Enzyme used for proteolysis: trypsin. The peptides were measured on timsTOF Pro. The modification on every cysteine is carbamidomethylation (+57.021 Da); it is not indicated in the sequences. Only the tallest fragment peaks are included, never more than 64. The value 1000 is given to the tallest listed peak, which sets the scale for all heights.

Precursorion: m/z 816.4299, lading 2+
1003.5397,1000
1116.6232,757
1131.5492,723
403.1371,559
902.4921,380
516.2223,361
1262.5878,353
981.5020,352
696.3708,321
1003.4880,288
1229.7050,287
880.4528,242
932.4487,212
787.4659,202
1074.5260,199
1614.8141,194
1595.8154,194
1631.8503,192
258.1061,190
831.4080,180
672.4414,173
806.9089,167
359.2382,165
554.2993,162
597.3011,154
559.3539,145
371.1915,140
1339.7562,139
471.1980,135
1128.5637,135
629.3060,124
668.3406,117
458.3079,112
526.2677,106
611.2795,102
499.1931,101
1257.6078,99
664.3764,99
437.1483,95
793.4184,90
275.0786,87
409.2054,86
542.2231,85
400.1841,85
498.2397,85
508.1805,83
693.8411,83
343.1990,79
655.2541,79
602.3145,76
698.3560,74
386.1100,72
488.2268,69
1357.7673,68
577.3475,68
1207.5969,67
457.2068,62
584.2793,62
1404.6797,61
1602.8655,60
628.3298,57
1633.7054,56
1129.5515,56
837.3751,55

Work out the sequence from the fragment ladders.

Converting the precursor at m/z 816.4299 (2+) to neutral mass gives 1630.845 Da.

In the y series, reading runs from the C-terminus and begins at water plus a proton (19.018):
y(n) 359.2382: +340.2204 = an unresolved gap
y(n) 458.3079: +99.0697 = V
y(n) 559.3539: +101.0460 = T
y(n) 672.4414: +113.0875 = L/I
y(n) 787.4659: +115.0245 = D
y(n) 902.4921: +115.0262 = D
y(n) 1003.5397: +101.0476 = T
y(n) 1116.6232: +113.0835 = L/I
y(n) 1229.7050: +113.0818 = L/I
y(n) 1357.7673: +128.0623 = Q
What remains between the final y ion and the whole peptide (MH+)? 274.09 = possibly C(+57.02) + N

Reading the b ions from the N-terminus, with a proton (1.007) as the start:
b2 275.0786: +274.0713 = possibly C(+57.02) + N
b3 403.1371: +128.0585 = Q
b4 516.2223: +113.0852 = L/I
b5 629.3060: +113.0837 = L/I

The steps fix [274.0713]QLLTDDLTV[340.2204], where a mass stands for residues that they leave open. L = Leu or Ile.

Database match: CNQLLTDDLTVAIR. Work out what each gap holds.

Gap 274.0713 -> C(+57.02)N (274.074)
Gap 340.2204 -> AIR (340.222)
Its calculated mass is 1630.835 Da, and the precursor gives 1630.845.

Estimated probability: 90%
Labelled peaks: {"359.2382": "y(3)", "458.3079": "y(4)", "559.3539": "y(5)", "672.4414": "y(6)", "787.4659": "y(7)", "902.4921": "y(8)", "1003.5397": "y(9)", "1116.6232": "y(10)", "1229.7050": "y(11)", "1357.7673": "y(12)", "275.0786": "b(2)", "403.1371": "b(3)", "516.2223": "b(4)", "629.3060": "b(5)", "1339.7562": "y(12)-H2O", "386.1100": "b(3)-NH3", "499.1931": "b(4)-NH3", "488.2268": "a(4)"}